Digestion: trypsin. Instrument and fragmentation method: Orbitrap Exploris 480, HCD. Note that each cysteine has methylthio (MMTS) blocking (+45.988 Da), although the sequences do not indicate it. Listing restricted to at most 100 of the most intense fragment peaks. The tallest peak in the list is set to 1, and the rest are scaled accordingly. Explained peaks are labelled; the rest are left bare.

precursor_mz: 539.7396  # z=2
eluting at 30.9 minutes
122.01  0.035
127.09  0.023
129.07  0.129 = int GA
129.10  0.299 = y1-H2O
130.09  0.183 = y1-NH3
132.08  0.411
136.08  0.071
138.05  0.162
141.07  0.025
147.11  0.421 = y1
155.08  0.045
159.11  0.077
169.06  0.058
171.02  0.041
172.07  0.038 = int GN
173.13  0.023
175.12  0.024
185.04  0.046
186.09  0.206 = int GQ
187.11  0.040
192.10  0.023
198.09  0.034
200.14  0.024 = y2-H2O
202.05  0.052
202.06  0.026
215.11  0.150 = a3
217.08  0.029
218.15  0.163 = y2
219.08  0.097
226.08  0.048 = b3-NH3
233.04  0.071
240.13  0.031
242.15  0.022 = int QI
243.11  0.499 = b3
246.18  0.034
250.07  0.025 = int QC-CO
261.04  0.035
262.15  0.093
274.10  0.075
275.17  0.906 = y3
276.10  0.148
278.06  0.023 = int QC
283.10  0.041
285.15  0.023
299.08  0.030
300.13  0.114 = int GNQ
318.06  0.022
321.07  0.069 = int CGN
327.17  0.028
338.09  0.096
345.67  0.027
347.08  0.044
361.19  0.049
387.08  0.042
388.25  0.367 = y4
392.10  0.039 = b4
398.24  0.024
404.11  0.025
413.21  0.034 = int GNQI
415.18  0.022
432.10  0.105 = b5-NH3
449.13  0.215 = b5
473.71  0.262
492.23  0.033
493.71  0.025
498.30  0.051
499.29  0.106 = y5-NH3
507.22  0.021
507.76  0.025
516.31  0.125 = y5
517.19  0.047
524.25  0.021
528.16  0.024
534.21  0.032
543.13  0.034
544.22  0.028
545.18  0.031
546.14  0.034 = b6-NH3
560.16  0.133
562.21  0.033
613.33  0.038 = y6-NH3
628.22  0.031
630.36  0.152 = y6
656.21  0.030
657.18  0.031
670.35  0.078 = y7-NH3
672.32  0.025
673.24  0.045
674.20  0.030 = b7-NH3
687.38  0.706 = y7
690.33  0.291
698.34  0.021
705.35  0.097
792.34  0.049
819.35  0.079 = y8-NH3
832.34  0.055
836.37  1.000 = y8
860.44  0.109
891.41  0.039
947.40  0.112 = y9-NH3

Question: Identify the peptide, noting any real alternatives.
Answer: GGQCGNQIGAK [confident]

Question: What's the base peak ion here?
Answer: The identity of the m/z 836.37 peak is y8: the last 8 residues (CGNQIGAK), charge 1+.

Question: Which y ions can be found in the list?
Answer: y1, y2, y3, y4, y5, y6, y7 and y8.